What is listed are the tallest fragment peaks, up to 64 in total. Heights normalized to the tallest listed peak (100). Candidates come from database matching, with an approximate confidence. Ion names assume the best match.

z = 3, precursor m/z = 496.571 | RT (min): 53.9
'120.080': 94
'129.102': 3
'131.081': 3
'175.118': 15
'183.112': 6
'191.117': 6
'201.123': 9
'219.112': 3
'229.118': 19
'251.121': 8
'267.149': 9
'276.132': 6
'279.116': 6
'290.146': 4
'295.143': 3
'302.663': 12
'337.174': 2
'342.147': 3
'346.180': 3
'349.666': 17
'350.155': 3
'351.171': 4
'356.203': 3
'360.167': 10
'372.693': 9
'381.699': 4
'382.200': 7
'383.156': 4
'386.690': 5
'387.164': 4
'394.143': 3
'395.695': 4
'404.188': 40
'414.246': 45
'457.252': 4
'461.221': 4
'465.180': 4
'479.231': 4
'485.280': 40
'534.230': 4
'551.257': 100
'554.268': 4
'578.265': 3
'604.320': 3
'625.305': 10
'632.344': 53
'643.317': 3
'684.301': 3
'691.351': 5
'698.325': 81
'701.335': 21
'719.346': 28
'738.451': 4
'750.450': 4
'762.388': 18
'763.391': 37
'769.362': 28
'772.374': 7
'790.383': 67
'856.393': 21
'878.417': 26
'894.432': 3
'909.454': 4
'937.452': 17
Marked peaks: {"551.26": "y4", "120.08": "immonium F", "698.33": "y5", "790.38": "b7", "404.19": "y3", "769.36": "y6", "719.35": "b6", "856.39": "y7", "701.34": "b6-H2O", "762.39": "a7", "937.45": "b8", "349.67": "y5++", "175.12": "y1", "267.15": "FF-CO internal", "772.37": "b7-H2O", "191.12": "AF-CO internal", "276.13": "y4++", "386.69": "b7-H2O++", "691.35": "a6", "351.17": "b6-H2O++", "909.45": "a8", "387.16": "y3-NH3", "534.23": "y4-NH3", "395.70": "b7++", "290.15": "y2", "295.14": "FF internal", "356.20": "b3", "219.11": "AF internal"}
Best hit: ARQEFSAFFNDR
How sure: near certain
Modifications: none; Calculated monoisotopic mass: 1486.6953 Da; Bond coverage: 8 of 11; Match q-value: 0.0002; Observed mass: 1486.691 Da; Order not shown by the fragments: A1-Q3, E4-F5
Apparently also in the isolation window: LDMFAPAAR (2+, m/z 496.25): b2 229.12, y4 414.25, y5 485.28, b5 578.27, y7 763.39, y8 878.42

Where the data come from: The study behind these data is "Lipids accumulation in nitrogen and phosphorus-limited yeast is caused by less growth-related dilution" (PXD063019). Species listed for the study: Yarrowia lipolytica and Rhodotorula toruloides. Digestion enzyme: trypsin. The fragmentation method was HCD.